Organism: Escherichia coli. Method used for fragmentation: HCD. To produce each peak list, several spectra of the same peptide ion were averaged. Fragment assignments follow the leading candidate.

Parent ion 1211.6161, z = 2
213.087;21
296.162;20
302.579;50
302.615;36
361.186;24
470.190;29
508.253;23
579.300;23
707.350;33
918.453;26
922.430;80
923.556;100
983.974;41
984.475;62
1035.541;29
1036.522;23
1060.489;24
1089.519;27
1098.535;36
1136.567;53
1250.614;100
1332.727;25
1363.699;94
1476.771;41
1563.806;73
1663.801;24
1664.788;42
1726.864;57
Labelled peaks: y3 +GER at 361.186 | y4 +F at 508.253 | y5 +A at 579.300 | y6 +Q at 707.350 | y8 +SQ at 922.430 | y9 +L at 1035.541 | y10 +T at 1136.567 | y11 +N at 1250.614 | y12 +L at 1363.699 | y13 +L at 1476.771 | y14 +S at 1563.806 | y15 +Y at 1726.864 | y19 2+ at 1098.535 | y17-NH3 2+ at 983.974 | y19-H2O 2+ at 1089.519 | int PD at 213.087 | int PDEQ at 470.190 | y17-NH3 2+ 13C at 984.475
Ranked matches:
#1 LLPDEQYSLLNTLSQQAFGER - high
Elemental formula: C107H168N28O36
Backbone bonds with an ion: 13 of 20
Order not shown by the fragments: P3-Q6, S14-Q15, G19-R21